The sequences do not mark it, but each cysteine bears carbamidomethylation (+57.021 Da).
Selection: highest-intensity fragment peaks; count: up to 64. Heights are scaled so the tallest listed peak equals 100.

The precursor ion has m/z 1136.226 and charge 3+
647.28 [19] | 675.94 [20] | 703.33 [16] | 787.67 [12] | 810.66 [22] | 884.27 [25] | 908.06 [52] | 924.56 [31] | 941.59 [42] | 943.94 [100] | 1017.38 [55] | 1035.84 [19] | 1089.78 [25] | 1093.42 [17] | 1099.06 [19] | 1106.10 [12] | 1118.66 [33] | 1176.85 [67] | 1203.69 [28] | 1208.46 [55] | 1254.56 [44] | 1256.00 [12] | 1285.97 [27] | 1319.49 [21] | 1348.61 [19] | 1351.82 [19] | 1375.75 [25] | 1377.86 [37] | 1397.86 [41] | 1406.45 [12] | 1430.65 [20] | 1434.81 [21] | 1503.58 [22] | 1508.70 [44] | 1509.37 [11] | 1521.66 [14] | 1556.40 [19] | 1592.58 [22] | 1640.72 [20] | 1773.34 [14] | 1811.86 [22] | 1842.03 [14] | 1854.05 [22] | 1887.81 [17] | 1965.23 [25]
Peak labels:
y17^2+	943.94
b20^2+	1176.85
y18^2+	1017.38
y16^2+	908.06
y22^2+	1254.56
b26^2+	1508.70
y8	941.59
b24-18^2+	1397.86
y21^2+	1203.69
y19-18^2+	1089.78
b12-18	1503.58
b13	1592.58
y12	1430.65
b27-18^2+	1556.40
b12	1521.66
Match: LENIWDETPLYFAPSSLFDLNFQAGFLMK, probability 90%
Theoretical neutral mass: 3405.6632 Da
Intensity explained: 48%
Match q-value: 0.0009
From protein: NAD(P)H dehydrogenase [quinone] 1 (NQO1, P15559)
Residues: 212-240
Species: Homo sapiens
Observed mass: 3405.656 Da
Order not fixed by the main ion series: L1-E7, P9-Y11, P14-L17, F18-L20, F22-F26, L27-K29

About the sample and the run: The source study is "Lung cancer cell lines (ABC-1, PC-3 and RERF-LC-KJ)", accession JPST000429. In terms of species, the sample is from Homo sapiens. Sample conditions: strain: PC-3; material: cells; health: lung adenocarcinoma. Proteins were subjected to digestion with trypsin. Acquisition: CID on LTQ Orbitrap. The fragment scans are low resolution (about ±0.5 m/z).